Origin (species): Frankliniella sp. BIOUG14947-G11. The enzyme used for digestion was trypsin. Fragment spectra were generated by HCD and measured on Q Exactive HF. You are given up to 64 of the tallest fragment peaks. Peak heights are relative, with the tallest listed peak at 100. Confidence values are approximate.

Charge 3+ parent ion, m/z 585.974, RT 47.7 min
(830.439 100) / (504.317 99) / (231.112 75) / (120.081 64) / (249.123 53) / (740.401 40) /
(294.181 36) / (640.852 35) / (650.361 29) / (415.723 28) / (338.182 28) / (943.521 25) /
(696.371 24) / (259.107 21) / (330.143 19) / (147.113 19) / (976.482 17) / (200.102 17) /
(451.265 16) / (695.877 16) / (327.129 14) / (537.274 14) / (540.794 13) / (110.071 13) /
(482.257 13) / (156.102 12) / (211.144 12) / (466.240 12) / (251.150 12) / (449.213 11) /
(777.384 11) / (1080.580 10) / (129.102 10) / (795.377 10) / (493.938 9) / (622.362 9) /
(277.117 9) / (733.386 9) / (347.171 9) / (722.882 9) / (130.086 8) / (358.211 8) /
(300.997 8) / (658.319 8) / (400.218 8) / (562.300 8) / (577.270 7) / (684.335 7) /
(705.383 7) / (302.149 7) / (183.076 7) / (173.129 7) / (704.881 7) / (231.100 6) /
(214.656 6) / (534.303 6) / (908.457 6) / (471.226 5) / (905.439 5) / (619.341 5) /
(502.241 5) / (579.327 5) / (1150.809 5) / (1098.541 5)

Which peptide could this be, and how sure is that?
* EFAQK(lac)HLPNDPLFK [0.90]

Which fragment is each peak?
110.071 imm H; 120.081 imm F; 129.102 y1-18; 130.086 y1-17; 147.113 y1; 200.102 AQ internal; 211.144 LP internal; 249.123 a2; 251.150 HL internal; 259.107 b2-18; 277.117 b2; 294.181 y2; 327.129 PND internal; 330.143 b3-18; 338.182 K(lac)H internal; 347.171 FAQ internal; 358.211 PLF internal; 400.218 AQK(lac) internal; 415.723 y7(2+); 451.265 K(lac)HL internal; 466.240 QK(lac)H internal; 493.938 y12(3+); 504.317 y4; 537.274 AQK(lac)H internal; 540.794 y9(2+); 579.327 QK(lac)HL internal; 619.341 y5; 640.852 y10(2+); 658.319 b5-18; 684.335 PNDPLF internal; 695.877 y11-18(2+); 696.371 y11-17(2+); 704.881 y11(2+); 705.383 y11(2+) M+1; 733.386 y6; 740.401 y12(2+); 795.377 b6-18; 830.439 y7; 908.457 b7-18; 943.521 y8; 1080.580 y9